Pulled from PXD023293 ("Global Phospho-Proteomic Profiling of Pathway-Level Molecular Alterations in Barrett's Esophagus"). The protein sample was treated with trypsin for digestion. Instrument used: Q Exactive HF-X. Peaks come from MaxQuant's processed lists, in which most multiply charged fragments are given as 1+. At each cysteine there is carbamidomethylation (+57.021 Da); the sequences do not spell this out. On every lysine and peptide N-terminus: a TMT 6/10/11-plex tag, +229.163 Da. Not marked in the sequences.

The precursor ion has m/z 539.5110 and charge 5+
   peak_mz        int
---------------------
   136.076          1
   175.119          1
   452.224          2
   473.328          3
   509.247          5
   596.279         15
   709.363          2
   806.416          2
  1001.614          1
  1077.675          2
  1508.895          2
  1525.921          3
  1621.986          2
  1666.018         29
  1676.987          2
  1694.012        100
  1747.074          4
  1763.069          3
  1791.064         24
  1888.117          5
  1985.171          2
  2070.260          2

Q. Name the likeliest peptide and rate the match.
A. KREEAPSLRPAPPPISGGGYR
Match confidence: 99%

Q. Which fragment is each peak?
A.
y1 175.12
y4 452.22
y5 509.25
y6 596.28
y7 709.36
y8 806.42
b4 1001.61
b9 1525.92
b11 1694.01
b12 1791.06
b13 1888.12
b14 1985.17
b9-NH3 1508.90
b11-NH3 1676.99
a11 1666.02
a12 1763.07
imm Y 136.08

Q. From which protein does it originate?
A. Fibrinogen beta chain (FGB, P02675), residues 52 to 72.

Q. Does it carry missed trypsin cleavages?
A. 2, namely after K1 and R2.

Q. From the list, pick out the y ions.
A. y1, y4, y5, y6, y7 and y8.